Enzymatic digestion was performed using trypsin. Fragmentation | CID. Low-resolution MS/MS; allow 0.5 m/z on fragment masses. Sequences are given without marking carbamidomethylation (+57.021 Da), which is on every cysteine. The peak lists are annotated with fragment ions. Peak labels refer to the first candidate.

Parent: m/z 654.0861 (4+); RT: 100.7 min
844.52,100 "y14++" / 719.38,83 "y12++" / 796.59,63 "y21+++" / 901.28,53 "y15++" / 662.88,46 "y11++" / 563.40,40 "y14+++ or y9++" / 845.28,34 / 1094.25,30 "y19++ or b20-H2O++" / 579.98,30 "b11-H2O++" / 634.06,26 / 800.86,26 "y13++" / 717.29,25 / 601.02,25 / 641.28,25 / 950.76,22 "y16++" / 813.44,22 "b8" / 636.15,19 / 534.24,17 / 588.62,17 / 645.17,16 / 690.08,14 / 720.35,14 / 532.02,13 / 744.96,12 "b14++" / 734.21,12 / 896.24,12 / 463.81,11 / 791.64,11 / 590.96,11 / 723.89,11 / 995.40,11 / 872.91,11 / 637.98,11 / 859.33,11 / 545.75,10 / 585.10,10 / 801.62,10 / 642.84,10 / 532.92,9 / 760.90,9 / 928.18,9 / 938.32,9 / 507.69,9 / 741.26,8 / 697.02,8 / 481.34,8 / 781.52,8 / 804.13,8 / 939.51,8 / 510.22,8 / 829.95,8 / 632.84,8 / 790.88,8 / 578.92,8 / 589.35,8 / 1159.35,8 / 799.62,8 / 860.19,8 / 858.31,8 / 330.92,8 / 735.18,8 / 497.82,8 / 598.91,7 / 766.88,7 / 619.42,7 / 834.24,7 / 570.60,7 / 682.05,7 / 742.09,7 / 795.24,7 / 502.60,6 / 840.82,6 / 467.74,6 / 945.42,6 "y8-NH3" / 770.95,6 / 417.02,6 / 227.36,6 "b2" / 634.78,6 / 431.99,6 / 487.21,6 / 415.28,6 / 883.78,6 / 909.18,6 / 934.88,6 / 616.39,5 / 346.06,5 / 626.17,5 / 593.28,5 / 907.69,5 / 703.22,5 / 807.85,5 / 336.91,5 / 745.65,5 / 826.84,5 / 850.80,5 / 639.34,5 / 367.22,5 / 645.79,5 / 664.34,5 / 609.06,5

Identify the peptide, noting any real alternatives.
LLSIASEVLSYLQAYEEASHYAR
Certainty: 0.99